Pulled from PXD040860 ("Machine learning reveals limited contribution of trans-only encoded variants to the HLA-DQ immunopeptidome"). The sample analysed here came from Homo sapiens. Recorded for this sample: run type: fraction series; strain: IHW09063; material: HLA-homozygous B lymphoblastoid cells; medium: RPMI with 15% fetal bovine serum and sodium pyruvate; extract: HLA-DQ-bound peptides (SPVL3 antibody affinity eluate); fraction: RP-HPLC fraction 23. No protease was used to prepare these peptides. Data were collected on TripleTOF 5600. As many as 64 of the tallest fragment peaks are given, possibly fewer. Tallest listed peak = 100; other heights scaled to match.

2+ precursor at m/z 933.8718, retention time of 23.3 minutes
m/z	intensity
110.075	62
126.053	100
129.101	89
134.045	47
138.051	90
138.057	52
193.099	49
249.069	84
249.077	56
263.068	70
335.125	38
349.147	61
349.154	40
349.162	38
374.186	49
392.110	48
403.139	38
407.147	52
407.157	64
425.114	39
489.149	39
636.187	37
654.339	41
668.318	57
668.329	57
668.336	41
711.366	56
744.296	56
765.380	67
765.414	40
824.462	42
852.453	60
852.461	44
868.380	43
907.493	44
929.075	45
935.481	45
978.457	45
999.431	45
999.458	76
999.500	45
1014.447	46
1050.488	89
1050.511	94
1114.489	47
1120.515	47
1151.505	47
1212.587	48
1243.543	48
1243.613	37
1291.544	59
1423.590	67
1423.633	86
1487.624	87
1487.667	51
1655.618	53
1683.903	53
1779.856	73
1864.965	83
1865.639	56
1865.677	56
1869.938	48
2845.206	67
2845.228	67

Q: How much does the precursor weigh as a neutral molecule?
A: That works out to 1865.729 Da: (m/z − 1.00728) × 2.

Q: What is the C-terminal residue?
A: Aspartate (D).

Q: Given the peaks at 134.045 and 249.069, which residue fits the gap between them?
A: Here the gap is 115.024, a match for aspartate (D) with its residue mass of 115.027.

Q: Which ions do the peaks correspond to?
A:
ion	m/z
y1 +D	134.045
y2 +D	249.069
b3 +SNF	349.154
b5 +YR	668.318
b7 +AL	852.453
b8 +M[Oxidation]	999.458
b9 +D	1114.489
b10 +E	1243.543
b12 +ED	1487.624
b12^2	744.296
b8-CH4SO	935.481
b9-CH4SO	1050.511
b12-CH4SO	1423.633

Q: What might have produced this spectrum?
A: SNFYRALM[Oxidation]DEEDMDD
Reliability: 99%

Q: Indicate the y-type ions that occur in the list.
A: y1 and y2.